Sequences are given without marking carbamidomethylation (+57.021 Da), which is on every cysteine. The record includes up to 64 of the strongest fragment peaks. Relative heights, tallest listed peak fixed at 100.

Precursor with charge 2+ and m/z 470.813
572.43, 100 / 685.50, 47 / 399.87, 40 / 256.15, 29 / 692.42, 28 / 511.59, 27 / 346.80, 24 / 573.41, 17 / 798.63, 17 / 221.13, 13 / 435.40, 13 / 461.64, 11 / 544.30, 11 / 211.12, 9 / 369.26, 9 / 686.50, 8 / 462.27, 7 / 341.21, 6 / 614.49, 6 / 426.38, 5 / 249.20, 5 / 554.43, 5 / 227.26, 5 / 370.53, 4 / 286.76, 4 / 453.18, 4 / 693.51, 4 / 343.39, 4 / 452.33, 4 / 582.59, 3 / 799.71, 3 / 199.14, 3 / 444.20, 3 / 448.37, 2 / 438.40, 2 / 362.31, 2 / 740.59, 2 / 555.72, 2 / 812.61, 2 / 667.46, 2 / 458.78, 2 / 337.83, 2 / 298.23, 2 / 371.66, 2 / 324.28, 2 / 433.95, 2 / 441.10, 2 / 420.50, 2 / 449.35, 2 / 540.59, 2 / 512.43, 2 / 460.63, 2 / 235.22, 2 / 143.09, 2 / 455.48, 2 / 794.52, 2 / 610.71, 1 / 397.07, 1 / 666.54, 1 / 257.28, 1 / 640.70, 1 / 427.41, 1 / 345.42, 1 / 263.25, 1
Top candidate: AAILPLSKK
Match probability: 0.99
Mods: none; Chemical formula: C44H81N11O11; Monoisotopic mass: 939.6117 Da; Matched intensity: 59%; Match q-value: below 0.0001; Source protein: Glycine--tRNA ligase (glyQS, A6QHA8); Organism: Staphylococcus aureus; Neutral mass: 939.611 Da; Order not fixed by the main ion series: P5-L6, S7-K9
Matched peaks: y5 (572.43) | y6 (685.50) | y7++ (399.87) | b3 (256.15) | y5 iso1 (573.41) | y7 (798.63) | y8++ (435.40) | precursor-H2O++ (461.64) | b4 (369.26) | y6 iso1 (686.50) | y5-H2O (554.43) | y5++ (286.76) | y6++ (343.39) | y7 iso1 (799.71) | b5-H2O (448.37) | y3 (362.31) | y6-H2O (667.46)

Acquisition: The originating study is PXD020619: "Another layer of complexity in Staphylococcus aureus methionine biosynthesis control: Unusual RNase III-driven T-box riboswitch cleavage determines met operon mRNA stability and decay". Source species: Staphylococcus aureus subsp. aureus str. Newman. Conditions of this sample: strain: Newman; material: cells; medium: chemically defined medium without methionine; treatment: methionine addition after methionine deprivation; dose: 10 mM methionine; time: 240 min after methionine addition; method: Orbitrap Elite, label-free. Proteins were cut into peptides with trypsin. Fragmentation used: CID. MS2 resolution: low (0.5 m/z tolerance).